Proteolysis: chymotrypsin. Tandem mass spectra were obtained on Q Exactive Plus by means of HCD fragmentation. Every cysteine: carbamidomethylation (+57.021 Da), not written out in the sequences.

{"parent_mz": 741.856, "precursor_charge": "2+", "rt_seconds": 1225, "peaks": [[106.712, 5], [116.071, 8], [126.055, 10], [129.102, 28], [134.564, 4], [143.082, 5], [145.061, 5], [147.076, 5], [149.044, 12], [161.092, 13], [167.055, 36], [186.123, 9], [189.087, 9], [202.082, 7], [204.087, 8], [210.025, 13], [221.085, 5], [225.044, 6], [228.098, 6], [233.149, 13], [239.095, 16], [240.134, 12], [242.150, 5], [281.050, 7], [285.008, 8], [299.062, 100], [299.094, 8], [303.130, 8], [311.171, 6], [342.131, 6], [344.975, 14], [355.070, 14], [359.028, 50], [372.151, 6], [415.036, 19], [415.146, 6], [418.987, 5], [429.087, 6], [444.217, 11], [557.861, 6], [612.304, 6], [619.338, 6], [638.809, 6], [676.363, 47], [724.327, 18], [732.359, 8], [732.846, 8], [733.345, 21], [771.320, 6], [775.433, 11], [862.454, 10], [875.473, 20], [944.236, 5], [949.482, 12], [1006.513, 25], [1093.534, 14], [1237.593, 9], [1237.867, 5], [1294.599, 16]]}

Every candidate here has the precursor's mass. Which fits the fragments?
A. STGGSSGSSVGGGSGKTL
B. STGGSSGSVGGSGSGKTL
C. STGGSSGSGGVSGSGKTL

Pick A, STGGSSGSSVGGGSGKTL. Matching b and y ions: 12 for A, 9 for B and 9 for C.

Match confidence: 0.99
Interpreted peaks: {"161.092": "a2", "189.087": "b2", "202.082": "int(GGS)", "228.098": "b3-H2O", "233.149": "y2", "303.130": "b4", "372.151": "b5-H2O", "619.338": "y7", "638.809": "y16-H2O++", "676.363": "y8", "732.846": "p-H2O++", "733.345": "p-NH3++", "775.433": "y9", "862.454": "y10", "949.482": "y11", "1006.513": "y12", "1093.534": "y13", "1237.593": "y15", "1294.599": "y16"}